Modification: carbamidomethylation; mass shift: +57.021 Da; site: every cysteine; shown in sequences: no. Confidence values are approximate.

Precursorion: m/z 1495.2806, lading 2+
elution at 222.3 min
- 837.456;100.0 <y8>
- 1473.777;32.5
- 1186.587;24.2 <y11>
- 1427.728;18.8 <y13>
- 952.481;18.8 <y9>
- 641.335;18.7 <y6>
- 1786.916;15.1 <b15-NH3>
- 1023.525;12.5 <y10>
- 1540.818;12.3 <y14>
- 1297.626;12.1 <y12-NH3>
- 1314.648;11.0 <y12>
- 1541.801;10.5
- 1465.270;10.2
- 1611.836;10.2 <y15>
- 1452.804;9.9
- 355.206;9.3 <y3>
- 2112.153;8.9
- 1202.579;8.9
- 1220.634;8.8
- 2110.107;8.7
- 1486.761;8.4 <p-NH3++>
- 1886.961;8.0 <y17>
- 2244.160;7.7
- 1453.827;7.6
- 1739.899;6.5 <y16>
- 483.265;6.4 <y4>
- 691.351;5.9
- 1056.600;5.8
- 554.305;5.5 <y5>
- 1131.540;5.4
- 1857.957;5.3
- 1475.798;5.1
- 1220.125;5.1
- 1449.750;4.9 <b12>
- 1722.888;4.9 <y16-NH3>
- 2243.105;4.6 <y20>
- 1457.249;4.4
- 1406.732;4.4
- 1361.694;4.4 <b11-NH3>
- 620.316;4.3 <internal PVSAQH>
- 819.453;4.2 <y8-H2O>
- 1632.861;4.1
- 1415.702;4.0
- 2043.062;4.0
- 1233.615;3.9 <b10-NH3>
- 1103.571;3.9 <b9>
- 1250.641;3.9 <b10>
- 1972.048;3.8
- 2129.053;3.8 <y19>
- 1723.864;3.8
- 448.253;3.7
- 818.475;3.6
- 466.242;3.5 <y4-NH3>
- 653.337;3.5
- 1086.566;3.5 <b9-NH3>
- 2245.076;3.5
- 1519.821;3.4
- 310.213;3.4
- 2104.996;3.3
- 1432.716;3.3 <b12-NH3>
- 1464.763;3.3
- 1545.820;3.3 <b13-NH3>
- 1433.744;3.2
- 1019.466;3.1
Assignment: [Carbamyl]-IITFTKNNQFQALLQYADPVSAQHAK
P(correct): 0.99
Also possible: none
PTMs: carbamylation on the N-terminus; Molecular formula: C135H209N37O40; Calculated monoisotopic mass: 2988.5458 Da; Error: +0.3 ppm; From protein: Polypyrimidine tract-binding protein 1 (PTBP1, P26599); Residues: 213-238; Measured neutral mass: 2988.547 Da

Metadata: The origin of the sample is Homo sapiens. Recorded for this sample: strain: LoVo. Proteolysis was carried out with trypsin. Precursor fragmentation: HCD.